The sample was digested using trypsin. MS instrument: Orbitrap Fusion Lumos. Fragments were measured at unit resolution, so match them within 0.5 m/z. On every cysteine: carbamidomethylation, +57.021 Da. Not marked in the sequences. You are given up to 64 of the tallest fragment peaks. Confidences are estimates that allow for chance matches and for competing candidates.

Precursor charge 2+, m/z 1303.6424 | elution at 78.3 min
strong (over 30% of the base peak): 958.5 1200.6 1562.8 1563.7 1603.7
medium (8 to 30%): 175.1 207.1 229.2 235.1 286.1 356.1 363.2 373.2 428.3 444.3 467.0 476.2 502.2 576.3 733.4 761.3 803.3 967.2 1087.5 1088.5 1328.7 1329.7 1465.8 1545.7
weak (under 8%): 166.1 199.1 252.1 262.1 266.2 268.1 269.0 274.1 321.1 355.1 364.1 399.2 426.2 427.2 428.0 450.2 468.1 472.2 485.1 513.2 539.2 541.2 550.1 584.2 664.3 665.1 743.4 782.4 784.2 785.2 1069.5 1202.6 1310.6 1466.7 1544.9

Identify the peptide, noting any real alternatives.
{"NNGSEVQSLDPHKIEGVPESNISR": "near certain"}

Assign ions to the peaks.
175.1 = y1; 229.2 = b2; 262.1 = y2; 268.1 = b3-H2O; 269.0 = b3-NH3; 286.1 = b3; 355.1 = b4-H2O; 356.1 = b4-NH3; 373.2 = b4; 472.2 = y4-NH3; 485.1 = b5-NH3; 502.2 = b5; 576.3 = y5; 584.2 = b6-NH3; 733.4 = y13 2+; 958.5 = y9; 1069.5 = y10-H2O; 1087.5 = y10; 1088.5 = y10 13C; 1200.6 = y11; 1310.6 = y12-H2O; 1328.7 = y12; 1329.7 = y12 13C; 1465.8 = y13; 1466.7 = y13 13C; 1544.9 = y14-H2O; 1562.8 = y14; 1563.7 = y14 13C

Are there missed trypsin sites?
Yes, 1: after K13.

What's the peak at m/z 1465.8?
m/z 1465.8: y13, the last 13 residues (HKIEGVPESNISR), charge 1+.